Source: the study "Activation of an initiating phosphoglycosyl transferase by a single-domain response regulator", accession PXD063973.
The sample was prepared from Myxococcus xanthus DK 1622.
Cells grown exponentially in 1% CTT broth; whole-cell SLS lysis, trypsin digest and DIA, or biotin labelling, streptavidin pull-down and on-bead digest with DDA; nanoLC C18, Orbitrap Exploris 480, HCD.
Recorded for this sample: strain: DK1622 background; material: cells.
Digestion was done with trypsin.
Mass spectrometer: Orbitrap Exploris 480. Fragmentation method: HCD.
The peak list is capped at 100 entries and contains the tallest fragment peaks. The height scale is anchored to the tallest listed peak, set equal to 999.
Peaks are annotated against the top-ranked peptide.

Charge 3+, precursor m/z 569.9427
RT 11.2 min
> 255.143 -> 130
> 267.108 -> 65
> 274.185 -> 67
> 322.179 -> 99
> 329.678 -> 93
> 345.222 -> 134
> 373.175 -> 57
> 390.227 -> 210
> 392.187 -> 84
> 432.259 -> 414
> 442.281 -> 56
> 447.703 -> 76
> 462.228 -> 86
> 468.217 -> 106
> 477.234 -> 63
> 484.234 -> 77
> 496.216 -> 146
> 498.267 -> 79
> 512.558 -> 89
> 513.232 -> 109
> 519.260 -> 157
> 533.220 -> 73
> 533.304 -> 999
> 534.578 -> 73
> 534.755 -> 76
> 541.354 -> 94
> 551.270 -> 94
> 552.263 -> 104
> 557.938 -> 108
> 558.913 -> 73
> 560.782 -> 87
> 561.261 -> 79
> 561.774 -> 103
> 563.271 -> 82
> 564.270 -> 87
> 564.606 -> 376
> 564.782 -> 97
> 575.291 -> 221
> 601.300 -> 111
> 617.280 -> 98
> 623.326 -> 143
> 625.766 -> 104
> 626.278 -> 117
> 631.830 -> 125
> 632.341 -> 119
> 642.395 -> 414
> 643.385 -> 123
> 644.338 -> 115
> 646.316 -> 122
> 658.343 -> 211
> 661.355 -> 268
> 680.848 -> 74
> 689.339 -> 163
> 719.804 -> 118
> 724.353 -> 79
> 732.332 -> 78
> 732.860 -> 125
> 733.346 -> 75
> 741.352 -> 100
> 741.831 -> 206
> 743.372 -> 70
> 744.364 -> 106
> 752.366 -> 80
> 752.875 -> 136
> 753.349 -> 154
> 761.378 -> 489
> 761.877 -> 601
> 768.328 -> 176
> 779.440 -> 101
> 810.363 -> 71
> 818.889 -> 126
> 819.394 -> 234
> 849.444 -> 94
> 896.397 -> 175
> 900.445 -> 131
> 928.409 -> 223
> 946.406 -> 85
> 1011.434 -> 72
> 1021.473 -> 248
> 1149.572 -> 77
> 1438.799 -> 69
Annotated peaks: {"y3": 345.222, "y4": 432.259, "y5": 533.304, "y6": 661.355, "y8": 849.444, "y10": 1021.473, "y11": 1149.572, "y11^2": 575.291, "y12^2": 631.830, "y13^2": 689.339, "y14^2": 732.860, "y15^2": 761.378, "y16^2": 818.889, "b8": 744.364, "b10": 946.406, "y6-17": 644.338, "y6-18^2": 322.179, "y12-17^2": 623.326, "y13-17^2": 680.848, "y14-17^2": 724.353, "y15-18^2": 752.366, "y15-17^2": 752.875, "y16-17^2": 810.363, "b10-18": 928.409, "prec-17^3": 564.270, "y15^2+i": 761.877, "y16^2+i": 819.394}
Best hit: AN(+0.98)GSDIKGDSTQTSLGR 0.98
Elemental formula: C67H114N22O30; Theoretical neutral mass: 1706.8071 Da; Organism: Myxococcus xanthus